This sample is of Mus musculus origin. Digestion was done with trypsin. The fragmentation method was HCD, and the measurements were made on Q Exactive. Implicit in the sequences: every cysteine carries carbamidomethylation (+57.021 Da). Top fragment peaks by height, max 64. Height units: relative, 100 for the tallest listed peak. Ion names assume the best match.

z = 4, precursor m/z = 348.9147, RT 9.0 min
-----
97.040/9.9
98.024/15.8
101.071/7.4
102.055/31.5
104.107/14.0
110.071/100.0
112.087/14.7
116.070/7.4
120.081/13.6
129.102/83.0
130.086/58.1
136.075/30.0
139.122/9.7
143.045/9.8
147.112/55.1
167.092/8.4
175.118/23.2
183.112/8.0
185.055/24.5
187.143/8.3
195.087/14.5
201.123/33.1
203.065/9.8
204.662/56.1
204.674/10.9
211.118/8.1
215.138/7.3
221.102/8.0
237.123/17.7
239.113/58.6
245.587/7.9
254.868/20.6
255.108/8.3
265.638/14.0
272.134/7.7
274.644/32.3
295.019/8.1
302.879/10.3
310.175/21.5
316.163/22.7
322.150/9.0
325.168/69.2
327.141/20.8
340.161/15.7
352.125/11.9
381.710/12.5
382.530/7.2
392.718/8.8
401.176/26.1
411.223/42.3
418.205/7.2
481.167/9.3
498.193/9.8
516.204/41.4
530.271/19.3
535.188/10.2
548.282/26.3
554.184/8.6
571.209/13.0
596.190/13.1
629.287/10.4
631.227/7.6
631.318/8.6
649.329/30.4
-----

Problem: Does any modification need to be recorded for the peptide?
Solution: No, there is none to report.

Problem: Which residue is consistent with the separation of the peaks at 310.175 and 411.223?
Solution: That is a gap of 101.048, so it matches threonine (T) (residue mass 101.048).

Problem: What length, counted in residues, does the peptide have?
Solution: The peptide has 11 residues.

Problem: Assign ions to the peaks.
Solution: 147.112 is y1; 310.175 is y2; 411.223 is y3; 548.282 is y4; 274.644 is y4²⁺; 649.329 is y5; 325.168 is y5²⁺; 381.710 is y6²⁺; 516.204 is b4; 631.227 is b5; 129.102 is y1-H2O; 130.086 is y1-NH3; 530.271 is y4-H2O; 265.638 is y4-H2O²⁺; 631.318 is y5-H2O; 316.163 is y5-H2O²⁺; 498.193 is b4-H2O; 203.065 is a2; 187.143 is int IT-CO; 211.118 is int TH-CO; 215.138 is int IT; 221.102 is int TH-H2O; 239.113 is int TH; 272.134 is int DR; 322.150 is int THT-H2O; 340.161 is int THT; 401.176 is int DRE; 102.055 is imm(E); 110.071 is imm(H); 112.087 is imm(R-NH3); 136.075 is imm(Y)

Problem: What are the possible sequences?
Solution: DDREDITHTYK (secure, 98%)

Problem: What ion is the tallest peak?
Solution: Ion: imm(H). m/z: 110.071. Corresponds to the immonium ion of histidine.

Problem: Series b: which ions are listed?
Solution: b4 and b5.

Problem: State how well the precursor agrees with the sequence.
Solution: m/z (calc) = 348.9152; error = -1.5 ppm.